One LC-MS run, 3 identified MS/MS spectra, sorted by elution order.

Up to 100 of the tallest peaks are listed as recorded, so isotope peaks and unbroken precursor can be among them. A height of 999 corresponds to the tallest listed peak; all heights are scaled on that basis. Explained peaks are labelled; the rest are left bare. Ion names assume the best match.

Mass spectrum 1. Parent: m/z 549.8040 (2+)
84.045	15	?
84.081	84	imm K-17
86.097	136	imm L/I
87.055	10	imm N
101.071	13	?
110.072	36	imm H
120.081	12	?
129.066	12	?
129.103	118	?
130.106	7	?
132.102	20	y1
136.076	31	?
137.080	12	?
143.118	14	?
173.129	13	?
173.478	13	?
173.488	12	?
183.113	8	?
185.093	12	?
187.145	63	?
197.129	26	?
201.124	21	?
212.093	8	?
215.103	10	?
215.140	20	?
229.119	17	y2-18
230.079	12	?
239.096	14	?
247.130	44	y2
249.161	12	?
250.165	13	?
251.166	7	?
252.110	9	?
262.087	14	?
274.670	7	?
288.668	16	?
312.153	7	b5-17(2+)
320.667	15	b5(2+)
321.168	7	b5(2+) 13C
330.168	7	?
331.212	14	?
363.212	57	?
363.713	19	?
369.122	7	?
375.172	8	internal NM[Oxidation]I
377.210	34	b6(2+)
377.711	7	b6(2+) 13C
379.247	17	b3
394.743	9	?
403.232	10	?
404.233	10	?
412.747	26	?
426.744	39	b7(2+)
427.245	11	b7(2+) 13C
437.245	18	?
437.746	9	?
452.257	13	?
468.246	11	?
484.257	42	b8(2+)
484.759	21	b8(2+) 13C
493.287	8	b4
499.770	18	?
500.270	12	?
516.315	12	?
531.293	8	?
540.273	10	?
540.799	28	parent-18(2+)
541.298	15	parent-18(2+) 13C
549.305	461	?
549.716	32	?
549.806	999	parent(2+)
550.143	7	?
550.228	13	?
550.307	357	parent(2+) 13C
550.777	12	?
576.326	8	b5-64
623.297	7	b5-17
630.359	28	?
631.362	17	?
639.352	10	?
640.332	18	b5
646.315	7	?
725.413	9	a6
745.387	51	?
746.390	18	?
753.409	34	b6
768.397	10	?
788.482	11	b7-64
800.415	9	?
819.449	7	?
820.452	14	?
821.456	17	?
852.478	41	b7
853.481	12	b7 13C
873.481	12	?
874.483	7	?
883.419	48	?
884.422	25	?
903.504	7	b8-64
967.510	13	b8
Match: KLHNM[Oxidation]IVDL, confident
Precursor mass error: +2.8 ppm
Bonds covered: 6 of 8
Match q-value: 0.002
Organism: Homo sapiens

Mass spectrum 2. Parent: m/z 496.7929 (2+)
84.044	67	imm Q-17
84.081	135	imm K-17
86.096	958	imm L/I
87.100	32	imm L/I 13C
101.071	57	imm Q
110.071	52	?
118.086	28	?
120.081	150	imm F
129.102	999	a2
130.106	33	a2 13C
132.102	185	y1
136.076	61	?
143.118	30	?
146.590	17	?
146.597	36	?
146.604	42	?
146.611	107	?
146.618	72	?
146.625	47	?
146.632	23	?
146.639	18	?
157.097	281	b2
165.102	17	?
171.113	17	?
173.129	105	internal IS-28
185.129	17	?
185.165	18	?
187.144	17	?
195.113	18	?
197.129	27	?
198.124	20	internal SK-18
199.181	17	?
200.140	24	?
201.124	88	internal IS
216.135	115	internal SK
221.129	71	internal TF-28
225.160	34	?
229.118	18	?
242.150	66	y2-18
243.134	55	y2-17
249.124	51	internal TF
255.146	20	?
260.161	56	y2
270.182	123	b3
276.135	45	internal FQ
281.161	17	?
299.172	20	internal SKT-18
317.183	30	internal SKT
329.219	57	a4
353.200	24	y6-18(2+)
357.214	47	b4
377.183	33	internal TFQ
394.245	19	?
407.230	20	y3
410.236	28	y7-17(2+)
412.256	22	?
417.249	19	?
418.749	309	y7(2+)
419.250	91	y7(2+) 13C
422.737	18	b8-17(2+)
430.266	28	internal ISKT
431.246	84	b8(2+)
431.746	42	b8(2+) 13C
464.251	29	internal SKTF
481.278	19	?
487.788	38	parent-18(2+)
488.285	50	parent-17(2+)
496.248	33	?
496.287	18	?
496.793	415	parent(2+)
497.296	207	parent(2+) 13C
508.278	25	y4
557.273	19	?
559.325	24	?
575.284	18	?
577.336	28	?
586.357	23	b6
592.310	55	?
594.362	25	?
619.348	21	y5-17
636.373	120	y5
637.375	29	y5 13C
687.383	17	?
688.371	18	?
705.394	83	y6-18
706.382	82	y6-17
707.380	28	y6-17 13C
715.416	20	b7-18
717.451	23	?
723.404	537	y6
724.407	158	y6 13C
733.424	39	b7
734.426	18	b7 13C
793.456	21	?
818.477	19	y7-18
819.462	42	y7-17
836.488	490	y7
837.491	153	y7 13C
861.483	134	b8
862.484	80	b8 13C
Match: GVISKTFQL, confident
Precursor mass error: +1.0 ppm
Bonds covered: 7 of 8
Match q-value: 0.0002
Organism: Homo sapiens

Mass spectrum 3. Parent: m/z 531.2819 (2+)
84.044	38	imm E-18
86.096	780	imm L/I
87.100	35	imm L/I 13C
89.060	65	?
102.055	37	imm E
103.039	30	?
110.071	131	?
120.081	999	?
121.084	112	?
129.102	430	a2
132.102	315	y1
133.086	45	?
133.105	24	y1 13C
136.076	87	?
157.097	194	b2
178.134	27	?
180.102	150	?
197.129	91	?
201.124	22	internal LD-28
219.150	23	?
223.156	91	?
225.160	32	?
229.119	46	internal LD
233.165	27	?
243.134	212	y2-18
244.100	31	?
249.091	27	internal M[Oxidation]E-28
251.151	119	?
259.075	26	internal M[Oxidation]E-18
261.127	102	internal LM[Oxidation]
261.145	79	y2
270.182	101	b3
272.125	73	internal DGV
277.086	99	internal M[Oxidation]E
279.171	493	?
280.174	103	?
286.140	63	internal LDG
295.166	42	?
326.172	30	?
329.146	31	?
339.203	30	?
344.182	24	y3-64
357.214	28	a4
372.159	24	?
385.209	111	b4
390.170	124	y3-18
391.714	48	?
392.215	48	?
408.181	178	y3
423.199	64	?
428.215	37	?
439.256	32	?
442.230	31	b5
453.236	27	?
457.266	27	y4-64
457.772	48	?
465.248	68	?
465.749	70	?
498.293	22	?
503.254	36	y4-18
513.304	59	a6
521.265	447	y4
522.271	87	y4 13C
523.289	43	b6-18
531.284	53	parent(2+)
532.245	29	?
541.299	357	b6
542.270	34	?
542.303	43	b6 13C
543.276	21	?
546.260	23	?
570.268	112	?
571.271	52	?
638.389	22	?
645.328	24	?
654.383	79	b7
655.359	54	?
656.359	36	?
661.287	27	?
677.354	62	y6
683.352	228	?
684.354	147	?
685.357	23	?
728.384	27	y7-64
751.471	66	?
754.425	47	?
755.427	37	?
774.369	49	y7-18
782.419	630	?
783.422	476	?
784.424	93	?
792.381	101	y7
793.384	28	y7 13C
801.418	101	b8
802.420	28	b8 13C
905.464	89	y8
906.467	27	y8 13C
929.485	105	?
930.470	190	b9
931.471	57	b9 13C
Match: GVLDGVLM[Oxidation]EL, confident
Precursor mass error: +1.7 ppm
Bonds covered: 8 of 9
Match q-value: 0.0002
Organism: Homo sapiens

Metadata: Organism(s): Homo sapiens. The sample: run type: fraction series; strain: SK-N-MC expressing HLA-A*02:01; material: cells; health: Ewing sarcoma; treatment: interferon gamma; dose: 100 IU/mL; time: 24 h; extract: HLA class I peptides (bb7.2 immunoprecipitation); fraction: 4. A protease was not used on the sample before the peptides were measured. Spectra were recorded on Orbitrap Fusion using HCD fragmentation.